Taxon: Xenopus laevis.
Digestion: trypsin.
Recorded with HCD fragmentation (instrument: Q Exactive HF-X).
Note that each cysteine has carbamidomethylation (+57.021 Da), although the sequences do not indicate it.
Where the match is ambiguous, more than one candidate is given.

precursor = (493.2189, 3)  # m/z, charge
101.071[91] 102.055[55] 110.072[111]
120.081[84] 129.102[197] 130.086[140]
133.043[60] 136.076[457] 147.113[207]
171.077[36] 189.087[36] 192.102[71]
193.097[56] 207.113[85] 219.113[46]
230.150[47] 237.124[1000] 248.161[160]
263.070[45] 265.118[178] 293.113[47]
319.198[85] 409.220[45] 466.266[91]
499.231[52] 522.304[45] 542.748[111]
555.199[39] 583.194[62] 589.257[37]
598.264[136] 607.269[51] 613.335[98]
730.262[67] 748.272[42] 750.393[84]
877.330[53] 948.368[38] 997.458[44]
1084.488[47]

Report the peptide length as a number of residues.
12 residues.

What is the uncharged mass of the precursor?
1476.635 Da, calculated as (m/z − 1.00728) × 3.

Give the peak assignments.
102.055 imm E, 110.072 imm H, 120.081 imm F, 129.102 y1-H2O, 130.086 y1-NH3, 133.043 imm C(cam), 136.076 imm Y, 147.113 y1, 219.113 internal FA, 230.150 y2-H2O, 237.124 a2, 248.161 y2, 265.118 b2, 293.113 internal YE, 319.198 y3, 466.266 y4, 499.231 y8^2+, 542.748 y9^2+, 598.264 y10-H2O^2+, 607.269 y10^2+, 613.335 y5, 750.393 y6, 997.458 y8, 1084.488 y9

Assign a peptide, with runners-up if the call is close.
TYESSCHFFATK (prob. 99%)